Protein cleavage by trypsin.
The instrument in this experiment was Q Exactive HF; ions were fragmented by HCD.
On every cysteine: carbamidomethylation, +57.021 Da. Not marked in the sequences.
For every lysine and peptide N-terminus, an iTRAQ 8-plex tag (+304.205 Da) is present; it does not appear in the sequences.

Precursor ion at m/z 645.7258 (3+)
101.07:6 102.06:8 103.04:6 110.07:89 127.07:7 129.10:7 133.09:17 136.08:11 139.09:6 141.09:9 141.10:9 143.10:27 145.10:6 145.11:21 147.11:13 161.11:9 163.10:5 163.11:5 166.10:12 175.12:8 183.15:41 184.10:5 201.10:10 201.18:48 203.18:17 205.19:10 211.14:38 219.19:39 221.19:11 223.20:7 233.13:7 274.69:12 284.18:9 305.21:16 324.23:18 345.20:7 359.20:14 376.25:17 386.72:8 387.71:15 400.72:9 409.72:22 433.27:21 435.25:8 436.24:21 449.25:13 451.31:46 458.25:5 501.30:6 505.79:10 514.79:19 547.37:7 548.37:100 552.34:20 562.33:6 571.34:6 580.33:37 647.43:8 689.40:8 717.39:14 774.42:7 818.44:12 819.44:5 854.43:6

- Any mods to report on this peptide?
  No, there is none to report.

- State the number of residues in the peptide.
  12 residues long.

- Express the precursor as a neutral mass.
  Taking the proton mass 1.00728 off the m/z and then multiplying by 3 gives 1934.156 Da.

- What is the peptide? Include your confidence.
  AGFHTPLLFVPK
Est. probability: 99%

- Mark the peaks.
  * 548.37 = y2+
* 110.07 = H immonium
* 451.31 = y1+
* 183.15 = internal PL-CO
* 211.14 = internal PL
* 580.33 = b3+
* 409.72 = b5++
* 433.27 = b2+
* 552.34 = a3+
* 514.79 = b7++
* 324.23 = internal PLL
* 376.25 = b1+
* 305.21 = whole tag
* 359.20 = b4++
* 717.39 = b4+
* 449.25 = b6-H2O++
* 818.44 = b5+
* 274.69 = y2++
* 505.79 = b7-H2O++
* 400.72 = b5-H2O++
* 647.43 = y3+
* 689.40 = a4+
* 562.33 = b3-H2O+
* 571.34 = b8++
* 458.25 = b6++

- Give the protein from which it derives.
  Dipeptidase B, isoform A (Dip-B, Q9VFQ9), residues 98 to 109.